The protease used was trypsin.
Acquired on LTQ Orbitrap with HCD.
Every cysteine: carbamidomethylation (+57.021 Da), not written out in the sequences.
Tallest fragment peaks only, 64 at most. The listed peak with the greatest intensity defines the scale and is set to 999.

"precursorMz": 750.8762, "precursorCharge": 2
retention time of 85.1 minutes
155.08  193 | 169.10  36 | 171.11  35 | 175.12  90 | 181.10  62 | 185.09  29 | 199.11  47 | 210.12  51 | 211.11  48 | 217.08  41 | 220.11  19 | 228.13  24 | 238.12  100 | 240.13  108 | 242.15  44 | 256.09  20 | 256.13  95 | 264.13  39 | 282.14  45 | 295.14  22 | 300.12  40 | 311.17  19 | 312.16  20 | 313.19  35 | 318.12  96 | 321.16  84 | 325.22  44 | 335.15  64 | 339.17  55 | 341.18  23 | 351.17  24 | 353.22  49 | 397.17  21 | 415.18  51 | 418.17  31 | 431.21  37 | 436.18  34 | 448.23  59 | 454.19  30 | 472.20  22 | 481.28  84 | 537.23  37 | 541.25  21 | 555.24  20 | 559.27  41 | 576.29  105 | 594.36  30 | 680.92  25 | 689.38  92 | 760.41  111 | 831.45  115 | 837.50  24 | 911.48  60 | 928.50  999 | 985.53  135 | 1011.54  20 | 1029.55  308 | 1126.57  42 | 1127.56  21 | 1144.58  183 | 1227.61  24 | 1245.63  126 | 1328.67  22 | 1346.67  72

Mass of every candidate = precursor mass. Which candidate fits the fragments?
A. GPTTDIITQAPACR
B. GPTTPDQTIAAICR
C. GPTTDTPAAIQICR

C, which is GPTTDTPAAIQICR.

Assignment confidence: firm, 99%
Annotated peaks: 928.50 = y8, 1029.55 = y9, 155.08 = b2, 1144.58 = y10, 1245.63 = y11, 831.45 = y7, 760.41 = y6, 240.13 = internal PAA, 576.29 = y4, 238.12 = b3-H2O, 318.12 = y2-NH3, 256.13 = b3, 689.38 = y5, 175.12 = y1, 481.28 = internal PAAIQ, 1346.67 = y12, 335.15 = y2, 181.10 = internal PT-H2O, 911.48 = y8-NH3, 448.23 = y3, 339.17 = b4-H2O, 415.18 = internal PTTD, 353.22 = internal PAAI, 199.11 = internal PT, 242.15 = internal IQ, 1126.57 = y10-H2O, 559.27 = y4-NH3, 217.08 = internal TD, 431.21 = y3-NH3, 169.10 = internal PA, 313.19 = internal AIQ, 171.11 = internal PT-CO, 454.19 = b5-H2O, 594.36 = internal PAAIQI, 1227.61 = y11-H2O, 228.13 = a3, 341.18 = internal TPAA, 472.20 = b5, 1328.67 = y12-H2O, 1127.56 = y10-NH3, 555.24 = b6-H2O, 1011.54 = y9-H2O